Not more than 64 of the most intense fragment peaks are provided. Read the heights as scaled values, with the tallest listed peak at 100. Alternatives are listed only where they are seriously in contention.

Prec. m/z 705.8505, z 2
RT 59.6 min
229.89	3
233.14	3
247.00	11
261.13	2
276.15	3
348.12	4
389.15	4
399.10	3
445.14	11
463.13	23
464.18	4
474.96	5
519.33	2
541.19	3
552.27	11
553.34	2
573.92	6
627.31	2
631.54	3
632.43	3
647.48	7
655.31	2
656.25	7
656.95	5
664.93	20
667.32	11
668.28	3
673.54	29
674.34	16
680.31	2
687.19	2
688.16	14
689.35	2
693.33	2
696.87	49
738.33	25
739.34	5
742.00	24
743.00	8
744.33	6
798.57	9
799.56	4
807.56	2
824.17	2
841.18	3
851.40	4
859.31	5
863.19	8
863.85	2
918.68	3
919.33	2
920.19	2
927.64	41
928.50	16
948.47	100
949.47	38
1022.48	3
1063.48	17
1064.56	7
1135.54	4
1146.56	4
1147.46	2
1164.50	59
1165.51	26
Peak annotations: {"b2": 247.00, "y2": 276.15, "b3": 348.12, "y3": 389.15, "b4-H2O": 445.14, "b4": 463.13, "b4 M+1": 464.18, "y4": 552.27, "y4 M+1": 553.34, "b6-H2O": 655.31, "y5": 667.32, "y5 M+1": 668.28, "prec-H2O++": 696.87, "y6": 738.33, "y6 M+1": 739.34, "b7": 744.33, "y7": 851.40, "b8": 859.31, "y8": 948.47, "y8 M+1": 949.47, "b9": 1022.48, "y9": 1063.48, "y9 M+1": 1064.56, "b10": 1135.54, "y10-H2O": 1146.56, "y10": 1164.50, "y10 M+1": 1165.51}
Top candidate: VM[Oxidation]TDPIADYLTR, probability 99%
Molecular formula: C61H99N15O21S; Mass error: +0.3 ppm; Explained intensity: 62%; Bonds covered: 9 of 11; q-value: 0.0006; Observed mass: 1409.686 Da

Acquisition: The enzyme used for digestion was trypsin. Instrument: LTQ Orbitrap Velos (fragmentation by CID). Fragment masses are of low resolution, good to about 0.5 m/z.